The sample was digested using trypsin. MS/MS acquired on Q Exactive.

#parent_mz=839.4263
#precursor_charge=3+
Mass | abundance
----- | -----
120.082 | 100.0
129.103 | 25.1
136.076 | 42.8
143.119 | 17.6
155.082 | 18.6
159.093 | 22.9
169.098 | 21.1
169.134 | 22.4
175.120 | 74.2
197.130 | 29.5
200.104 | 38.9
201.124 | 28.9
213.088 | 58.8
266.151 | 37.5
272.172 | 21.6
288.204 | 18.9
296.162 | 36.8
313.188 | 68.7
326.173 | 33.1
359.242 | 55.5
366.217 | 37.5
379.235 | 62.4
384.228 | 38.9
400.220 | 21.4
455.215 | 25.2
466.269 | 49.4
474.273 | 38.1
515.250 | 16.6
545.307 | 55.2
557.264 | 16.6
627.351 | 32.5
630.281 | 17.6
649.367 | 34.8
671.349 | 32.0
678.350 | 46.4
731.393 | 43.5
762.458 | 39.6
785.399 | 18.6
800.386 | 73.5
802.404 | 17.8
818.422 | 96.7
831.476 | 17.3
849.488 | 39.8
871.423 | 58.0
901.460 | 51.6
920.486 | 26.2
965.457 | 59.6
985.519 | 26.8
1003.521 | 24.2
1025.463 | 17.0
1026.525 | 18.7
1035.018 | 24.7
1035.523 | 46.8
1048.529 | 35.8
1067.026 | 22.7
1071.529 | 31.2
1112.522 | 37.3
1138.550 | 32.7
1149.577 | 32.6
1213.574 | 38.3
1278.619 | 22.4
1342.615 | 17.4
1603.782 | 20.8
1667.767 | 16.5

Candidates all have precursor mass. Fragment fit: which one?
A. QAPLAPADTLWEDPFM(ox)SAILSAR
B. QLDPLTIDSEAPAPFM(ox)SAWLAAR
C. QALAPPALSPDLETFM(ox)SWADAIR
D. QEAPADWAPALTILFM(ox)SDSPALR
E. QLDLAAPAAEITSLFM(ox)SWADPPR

Answer: C
Count of matched b and y ions: 3 for A, 1 for B, 19 for C, 3 for D and 2 for E.

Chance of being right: 0.99
Ion assignments:
m/z 120.082: Imm-F
m/z 818.422: y7
m/z 175.120: y1
m/z 313.188: b3
m/z 379.235: LAPP internal
m/z 965.457: y8
m/z 213.088: PD internal
m/z 359.242: y3
m/z 545.307: y5
m/z 901.460: y8-64
m/z 466.269: PPALS internal
m/z 731.393: y6
m/z 849.488: b9
m/z 762.458: b8
m/z 200.104: b2
m/z 384.228: b4
m/z 1213.574: y10
m/z 474.273: y4
m/z 266.151: APP internal
m/z 366.217: b4-18
m/z 1112.522: y9
m/z 296.162: b3-17
m/z 1048.529: y9-64
m/z 649.367: b7
m/z 326.173: PDL internal
m/z 1149.577: y10-64
m/z 201.124: LS internal
m/z 455.215: PDLE internal
m/z 159.093: Imm-W
m/z 1067.026: y19^2
m/z 1278.619: y11-64
m/z 169.098: AP internal
m/z 1603.782: y14-64
m/z 288.204: y2
m/z 1342.615: y11
m/z 831.476: b9-18
m/z 1667.767: y14